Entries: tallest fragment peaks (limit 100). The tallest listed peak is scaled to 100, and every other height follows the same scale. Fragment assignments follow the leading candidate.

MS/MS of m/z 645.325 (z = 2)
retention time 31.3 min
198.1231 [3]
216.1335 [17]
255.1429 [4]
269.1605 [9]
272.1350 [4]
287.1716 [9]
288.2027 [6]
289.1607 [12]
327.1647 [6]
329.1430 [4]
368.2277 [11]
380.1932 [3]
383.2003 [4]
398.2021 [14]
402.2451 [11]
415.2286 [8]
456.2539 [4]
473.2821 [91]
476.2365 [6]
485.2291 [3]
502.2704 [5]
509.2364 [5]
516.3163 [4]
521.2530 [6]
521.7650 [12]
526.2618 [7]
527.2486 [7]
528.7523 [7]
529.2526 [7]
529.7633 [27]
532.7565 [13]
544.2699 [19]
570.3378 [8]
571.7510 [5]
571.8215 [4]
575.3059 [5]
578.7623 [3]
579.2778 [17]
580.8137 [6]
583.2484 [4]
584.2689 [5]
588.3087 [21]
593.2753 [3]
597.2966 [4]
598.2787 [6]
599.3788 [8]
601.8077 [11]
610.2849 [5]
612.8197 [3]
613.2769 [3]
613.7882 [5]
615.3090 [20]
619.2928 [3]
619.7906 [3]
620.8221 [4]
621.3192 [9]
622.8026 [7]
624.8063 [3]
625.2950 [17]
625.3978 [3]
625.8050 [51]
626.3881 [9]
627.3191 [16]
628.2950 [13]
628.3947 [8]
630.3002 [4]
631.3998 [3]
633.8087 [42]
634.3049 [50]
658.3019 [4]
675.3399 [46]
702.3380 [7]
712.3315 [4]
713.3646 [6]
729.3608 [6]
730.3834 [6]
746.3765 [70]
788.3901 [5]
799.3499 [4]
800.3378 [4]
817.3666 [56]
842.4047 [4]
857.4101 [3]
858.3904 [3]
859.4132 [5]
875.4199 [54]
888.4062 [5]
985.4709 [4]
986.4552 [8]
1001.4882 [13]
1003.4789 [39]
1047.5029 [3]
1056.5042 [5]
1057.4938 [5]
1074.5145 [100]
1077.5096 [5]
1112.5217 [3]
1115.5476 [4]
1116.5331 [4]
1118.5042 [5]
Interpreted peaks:
mz,ion
198.1231,b2-H2O
216.1335,b2
269.1605,b3-H2O
272.1350,y2-NH3
287.1716,b3
289.1607,y2
329.1430,int. AQE
398.2021,b4-NH3
402.2451,y3
415.2286,b4
456.2539,y4-NH3
473.2821,y4
526.2618,b5-H2O
527.2486,b5-NH3
528.7523,y10-H2O²⁺
529.2526,y10-NH3²⁺
544.2699,b5
588.3087,y5
597.2966,b6-H2O
598.2787,b6-NH3
601.8077,y11²⁺
615.3090,b6
675.3399,y6
702.3380,b7
746.3765,y7
799.3499,b8-H2O
800.3378,b8-NH3
817.3666,b8
857.4101,y8-H2O
858.3904,y8-NH3
875.4199,y8
888.4062,b9
985.4709,y9-H2O
986.4552,y9-NH3
1001.4882,b10
1003.4789,y9
1056.5042,y10-H2O
1057.4938,y10-NH3
1074.5145,y10
Call: SKAQEASDAINR - 99%
Modified residues: none
Calculated monoisotopic mass: 1288.6371 Da
Matched intensity: 59%
Bonds covered: 10 of 11
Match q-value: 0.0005
Measured neutral mass: 1288.635 Da

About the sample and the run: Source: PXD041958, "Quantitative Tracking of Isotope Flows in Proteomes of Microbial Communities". Protease used: trypsin. Spectra were recorded on LTQ Orbitrap Velos using CID fragmentation.